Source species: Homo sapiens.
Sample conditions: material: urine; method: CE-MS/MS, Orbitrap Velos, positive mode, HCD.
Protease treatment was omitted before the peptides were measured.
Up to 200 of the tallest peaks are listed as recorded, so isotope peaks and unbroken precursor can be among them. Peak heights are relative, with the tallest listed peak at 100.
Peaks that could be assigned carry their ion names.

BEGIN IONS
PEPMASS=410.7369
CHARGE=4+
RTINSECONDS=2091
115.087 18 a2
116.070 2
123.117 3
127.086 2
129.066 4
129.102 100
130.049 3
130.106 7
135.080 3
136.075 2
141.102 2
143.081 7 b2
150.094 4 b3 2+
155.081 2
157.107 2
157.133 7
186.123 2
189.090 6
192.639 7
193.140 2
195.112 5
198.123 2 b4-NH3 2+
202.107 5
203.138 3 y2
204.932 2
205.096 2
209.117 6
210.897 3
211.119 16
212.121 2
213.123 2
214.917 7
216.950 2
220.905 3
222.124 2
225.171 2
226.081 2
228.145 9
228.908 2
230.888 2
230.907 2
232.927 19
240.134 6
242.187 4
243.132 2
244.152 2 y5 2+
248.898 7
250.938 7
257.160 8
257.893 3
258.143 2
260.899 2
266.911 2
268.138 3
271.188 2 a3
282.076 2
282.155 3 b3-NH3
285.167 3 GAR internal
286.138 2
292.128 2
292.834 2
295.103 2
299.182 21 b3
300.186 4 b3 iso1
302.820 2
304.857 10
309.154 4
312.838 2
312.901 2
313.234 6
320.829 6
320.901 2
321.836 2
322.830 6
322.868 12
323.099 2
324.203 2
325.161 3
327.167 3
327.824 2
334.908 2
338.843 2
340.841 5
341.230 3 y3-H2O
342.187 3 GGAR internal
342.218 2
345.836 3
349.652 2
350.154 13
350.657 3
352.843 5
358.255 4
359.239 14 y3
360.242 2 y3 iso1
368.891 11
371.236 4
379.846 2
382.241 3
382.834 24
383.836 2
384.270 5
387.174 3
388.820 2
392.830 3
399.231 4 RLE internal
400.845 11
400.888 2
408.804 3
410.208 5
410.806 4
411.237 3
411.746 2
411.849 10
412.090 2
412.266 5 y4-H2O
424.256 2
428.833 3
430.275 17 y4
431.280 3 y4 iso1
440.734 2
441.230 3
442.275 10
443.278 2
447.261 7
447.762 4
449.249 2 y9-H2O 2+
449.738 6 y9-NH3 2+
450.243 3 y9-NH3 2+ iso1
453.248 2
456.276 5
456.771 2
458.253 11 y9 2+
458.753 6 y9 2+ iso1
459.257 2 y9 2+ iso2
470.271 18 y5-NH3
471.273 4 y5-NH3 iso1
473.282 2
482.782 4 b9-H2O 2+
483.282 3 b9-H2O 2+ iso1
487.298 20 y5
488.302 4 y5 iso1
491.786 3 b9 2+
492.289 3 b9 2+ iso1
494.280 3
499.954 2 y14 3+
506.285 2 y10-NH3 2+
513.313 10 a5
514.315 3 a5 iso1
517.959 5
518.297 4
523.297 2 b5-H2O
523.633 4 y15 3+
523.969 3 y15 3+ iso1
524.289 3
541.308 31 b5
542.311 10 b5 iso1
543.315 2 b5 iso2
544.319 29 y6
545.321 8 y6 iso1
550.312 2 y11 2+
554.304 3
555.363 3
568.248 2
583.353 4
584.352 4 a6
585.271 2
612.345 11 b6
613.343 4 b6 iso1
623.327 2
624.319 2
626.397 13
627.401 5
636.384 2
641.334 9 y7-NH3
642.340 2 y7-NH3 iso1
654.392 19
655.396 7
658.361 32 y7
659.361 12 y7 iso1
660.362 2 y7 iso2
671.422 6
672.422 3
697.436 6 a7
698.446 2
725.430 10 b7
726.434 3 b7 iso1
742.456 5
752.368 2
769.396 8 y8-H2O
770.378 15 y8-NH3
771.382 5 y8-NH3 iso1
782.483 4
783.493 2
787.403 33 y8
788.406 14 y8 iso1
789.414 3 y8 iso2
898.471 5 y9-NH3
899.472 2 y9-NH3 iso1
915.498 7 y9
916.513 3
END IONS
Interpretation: AARLEALKENGGARLA (0.99)
Chemical formula: C69H122N24O22; Theoretical neutral mass: 1638.9166 Da; Mass error: +1.2 ppm; Matched intensity: 43%; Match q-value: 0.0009; Source protein: Apolipoprotein A-I (APOA1, P02647); Position in protein: 199-214; Neutral mass: 1638.918 Da